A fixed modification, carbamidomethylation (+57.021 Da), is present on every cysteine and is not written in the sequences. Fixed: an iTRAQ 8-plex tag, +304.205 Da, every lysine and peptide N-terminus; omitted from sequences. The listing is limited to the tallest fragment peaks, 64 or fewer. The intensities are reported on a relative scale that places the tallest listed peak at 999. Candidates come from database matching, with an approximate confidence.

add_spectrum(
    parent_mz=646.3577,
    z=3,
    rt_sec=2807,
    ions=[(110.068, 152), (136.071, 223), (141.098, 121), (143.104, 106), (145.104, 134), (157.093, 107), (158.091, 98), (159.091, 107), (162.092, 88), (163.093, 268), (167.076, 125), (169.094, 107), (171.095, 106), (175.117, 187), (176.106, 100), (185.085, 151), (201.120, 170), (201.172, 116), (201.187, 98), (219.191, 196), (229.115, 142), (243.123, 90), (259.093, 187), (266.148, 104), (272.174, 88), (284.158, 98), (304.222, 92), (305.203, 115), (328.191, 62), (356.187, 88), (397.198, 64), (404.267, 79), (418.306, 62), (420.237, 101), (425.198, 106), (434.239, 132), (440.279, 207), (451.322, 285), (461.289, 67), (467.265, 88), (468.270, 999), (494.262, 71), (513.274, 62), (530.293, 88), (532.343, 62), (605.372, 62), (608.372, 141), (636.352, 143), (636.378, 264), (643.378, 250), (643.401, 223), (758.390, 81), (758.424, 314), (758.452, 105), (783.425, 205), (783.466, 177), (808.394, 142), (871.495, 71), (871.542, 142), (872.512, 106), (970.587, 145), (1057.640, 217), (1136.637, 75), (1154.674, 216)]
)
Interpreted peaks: {"y1 +R": 175.117, "y4 +NQI": 530.293, "y5 +I": 643.378, "y6 +D": 758.424, "y7 +L": 871.495, "y8 +V": 970.587, "y10 +PS": 1154.674, "b1 +Y": 468.270, "b3 +PA": 636.378, "b4 +F": 783.425, "y1-17": 158.091, "y4-17": 513.274, "y10-18": 1136.637, "a1": 440.279, "a3": 608.372, "internal PSV-18": 266.148, "internal PSV": 284.158}
Top candidate: YPAFPSVLDINQIR (prob. 99%)
Formula: C83[13C]7H141N22[15N]O24
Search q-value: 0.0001
Observed mass: 1936.051 Da
Stretches of unproven order: P2-A3, P5-S6, N11-I13

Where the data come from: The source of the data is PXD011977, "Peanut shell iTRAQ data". Taxon: Arachis hypogaea. For digestion, trypsin was used. Data were collected on TripleTOF 5600.